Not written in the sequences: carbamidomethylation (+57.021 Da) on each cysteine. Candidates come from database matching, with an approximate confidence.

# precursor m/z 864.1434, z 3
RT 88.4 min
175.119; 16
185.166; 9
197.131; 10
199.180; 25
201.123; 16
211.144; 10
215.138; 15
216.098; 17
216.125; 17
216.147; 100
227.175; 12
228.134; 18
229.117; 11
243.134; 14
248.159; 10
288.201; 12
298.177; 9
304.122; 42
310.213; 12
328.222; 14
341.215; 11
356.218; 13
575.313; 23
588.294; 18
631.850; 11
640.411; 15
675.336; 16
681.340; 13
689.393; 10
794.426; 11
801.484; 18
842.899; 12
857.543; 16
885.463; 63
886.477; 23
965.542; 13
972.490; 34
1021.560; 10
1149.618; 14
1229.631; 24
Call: ELLLSQHTVQLVGSLSPLSGPADTK
Confidence in the match: very likely
Modifications: none
Calculated mass: 2589.4014 Da
Precursor error: +2.7 ppm
Matched intensity: 36%
Cleavages seen: 10 of 24
Protein match: Apoptotic chromatin condensation inducer 1 (ACIN1, A0ABI0NNR2)
Protein positions: 462-486
Organism: Bos taurus
Order taken from the database: E1-L2, L4-V9, G13-L15, P17-S19, G20-D23, T24-K25
Matched peaks: 215.138 = a2, 243.134 = b2, 248.159 = y2, 328.222 = a3, 341.215 = internal VQL, 356.218 = b3, 575.313 = b10++, 588.294 = y6, 631.850 = b11++, 885.463 = y9, 972.490 = y10, 1021.560 = b9, 1149.618 = b10, 1229.631 = y13

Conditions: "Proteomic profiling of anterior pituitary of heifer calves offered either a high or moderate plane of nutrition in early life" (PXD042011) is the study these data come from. In terms of species, the sample is from Bos taurus. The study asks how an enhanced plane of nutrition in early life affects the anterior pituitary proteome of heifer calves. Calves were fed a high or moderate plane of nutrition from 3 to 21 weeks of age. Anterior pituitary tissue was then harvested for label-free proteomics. The sample was digested using trypsin. Measured on Q Exactive HF (HCD).